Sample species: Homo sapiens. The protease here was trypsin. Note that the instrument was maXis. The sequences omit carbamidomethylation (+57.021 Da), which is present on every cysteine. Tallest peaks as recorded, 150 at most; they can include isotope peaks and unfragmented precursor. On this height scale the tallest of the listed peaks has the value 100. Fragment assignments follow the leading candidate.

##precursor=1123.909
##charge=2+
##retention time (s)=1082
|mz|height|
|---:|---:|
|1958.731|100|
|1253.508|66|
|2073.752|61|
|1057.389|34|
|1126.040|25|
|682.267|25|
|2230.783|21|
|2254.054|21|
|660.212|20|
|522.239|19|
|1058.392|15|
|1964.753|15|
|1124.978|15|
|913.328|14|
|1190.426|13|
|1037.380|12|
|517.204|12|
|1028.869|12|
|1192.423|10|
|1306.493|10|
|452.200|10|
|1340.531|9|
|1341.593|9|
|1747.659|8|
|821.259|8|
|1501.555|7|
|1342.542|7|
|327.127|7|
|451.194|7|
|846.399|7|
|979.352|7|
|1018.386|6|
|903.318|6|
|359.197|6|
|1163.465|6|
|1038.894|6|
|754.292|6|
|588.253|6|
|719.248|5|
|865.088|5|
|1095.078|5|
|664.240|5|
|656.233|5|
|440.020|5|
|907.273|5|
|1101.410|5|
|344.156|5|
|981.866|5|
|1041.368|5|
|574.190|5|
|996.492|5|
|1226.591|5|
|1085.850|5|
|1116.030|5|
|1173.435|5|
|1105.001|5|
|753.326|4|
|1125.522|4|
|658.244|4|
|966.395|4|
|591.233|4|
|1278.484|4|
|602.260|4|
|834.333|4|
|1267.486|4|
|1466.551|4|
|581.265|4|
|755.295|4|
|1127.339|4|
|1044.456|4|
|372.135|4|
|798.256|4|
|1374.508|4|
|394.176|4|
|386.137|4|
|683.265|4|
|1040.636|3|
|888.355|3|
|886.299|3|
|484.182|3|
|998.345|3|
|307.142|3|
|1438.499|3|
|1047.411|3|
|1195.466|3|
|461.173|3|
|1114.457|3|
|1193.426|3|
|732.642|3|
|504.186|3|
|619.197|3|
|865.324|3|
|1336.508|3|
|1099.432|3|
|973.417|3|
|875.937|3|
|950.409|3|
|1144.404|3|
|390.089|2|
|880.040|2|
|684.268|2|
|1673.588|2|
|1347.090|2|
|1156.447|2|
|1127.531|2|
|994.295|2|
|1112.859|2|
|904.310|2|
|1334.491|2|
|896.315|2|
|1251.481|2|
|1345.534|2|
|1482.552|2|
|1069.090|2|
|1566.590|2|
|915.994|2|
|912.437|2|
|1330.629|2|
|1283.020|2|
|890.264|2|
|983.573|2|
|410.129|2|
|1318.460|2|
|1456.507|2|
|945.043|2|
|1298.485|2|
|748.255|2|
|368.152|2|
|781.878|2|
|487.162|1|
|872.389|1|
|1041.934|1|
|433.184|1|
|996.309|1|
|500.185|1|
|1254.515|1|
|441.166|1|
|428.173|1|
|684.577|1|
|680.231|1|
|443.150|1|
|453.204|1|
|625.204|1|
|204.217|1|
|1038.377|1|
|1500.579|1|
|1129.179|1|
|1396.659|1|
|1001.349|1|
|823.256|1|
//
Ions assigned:
  307.142 y2
  394.176 y3
  451.194 y4
  522.239 y5
  682.267 y6
  913.328 y8
  1057.389 y10
  1156.447 y11
  1253.508 y12
  1340.531 y13
  1500.579 y14
  1747.659 y16
  1958.731 y18
  2073.752 y19
  1037.380 y19^2
  386.137 b3
  500.185 b4
  660.212 b5
  907.273 b7
  994.295 b8
  1190.426 b10
  1334.491 b12
  433.184 y4-H2O
  896.315 y8-NH3
  1482.552 y14-H2O
  865.324 y16-H2O^2
  1028.869 y19-NH3^2
  890.264 b7-NH3
  1306.493 a12
  327.127 int(DPN)
  372.135 int(PNC)
  487.162 int(DPNC)
  619.197 int(PNCSC)
  683.265 y6 iso1
  684.268 y6 iso2
  1058.392 y10 iso1
  1254.515 y12 iso1
Putative IDs:
  (+42.01)-MDPNCSCSPVGSCACAGSCK 0.99
Bond coverage: 16 of 19; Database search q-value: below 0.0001; Source protein: Metallothionein-1X (MT1X, P80297); Protein positions: 1-20; Organism: Homo sapiens